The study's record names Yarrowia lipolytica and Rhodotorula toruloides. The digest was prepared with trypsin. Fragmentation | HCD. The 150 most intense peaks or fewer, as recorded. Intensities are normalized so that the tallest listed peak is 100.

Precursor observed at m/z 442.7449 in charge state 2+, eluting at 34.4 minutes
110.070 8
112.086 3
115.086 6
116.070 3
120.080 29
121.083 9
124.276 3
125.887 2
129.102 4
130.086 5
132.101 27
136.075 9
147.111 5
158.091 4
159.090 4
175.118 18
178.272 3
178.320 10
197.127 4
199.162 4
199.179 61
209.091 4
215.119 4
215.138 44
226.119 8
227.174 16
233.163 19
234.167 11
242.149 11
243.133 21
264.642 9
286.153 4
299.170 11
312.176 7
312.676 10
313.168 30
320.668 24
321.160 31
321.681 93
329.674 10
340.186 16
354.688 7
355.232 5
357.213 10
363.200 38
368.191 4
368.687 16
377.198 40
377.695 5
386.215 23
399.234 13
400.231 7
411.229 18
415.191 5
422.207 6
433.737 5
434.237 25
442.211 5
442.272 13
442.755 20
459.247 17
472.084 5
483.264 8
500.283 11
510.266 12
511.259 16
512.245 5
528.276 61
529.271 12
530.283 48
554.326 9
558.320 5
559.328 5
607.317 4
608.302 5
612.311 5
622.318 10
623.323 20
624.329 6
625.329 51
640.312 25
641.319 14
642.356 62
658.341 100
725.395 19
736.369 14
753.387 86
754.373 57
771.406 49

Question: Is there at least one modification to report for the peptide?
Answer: No, none.

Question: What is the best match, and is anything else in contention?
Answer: LEREPQL [95%]

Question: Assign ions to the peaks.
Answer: 112.086 [immonium R-NH3]; 132.101 [y1]; 215.138 [a2]; 226.119 [PQ internal]; 242.149 [y2-H2O]; 243.133 [b2]; 264.642 [b4(2+)]; 286.153 [ER internal]; 312.676 [y5-H2O(2+)]; 313.168 [b5(2+)]; 321.681 [y5(2+)]; 340.186 [y3-NH3]; 357.213 [y3]; 368.191 [b6-H2O(2+)]; 368.687 [b6-NH3(2+)]; 377.198 [b6(2+)]; 399.234 [b3]; 415.191 [ERE internal]; 433.737 [p-H2O(2+)]; 500.283 [a4]; 510.266 [b4-H2O]; 511.259 [REPQ internal]; 512.245 [EREP internal]; 528.276 [b4]; 607.317 [b5-H2O]; 608.302 [b5-NH3]; 625.329 [b5]; 642.356 [y5]; 725.395 [a6]; 753.387 [b6]; 754.373 [y6-NH3]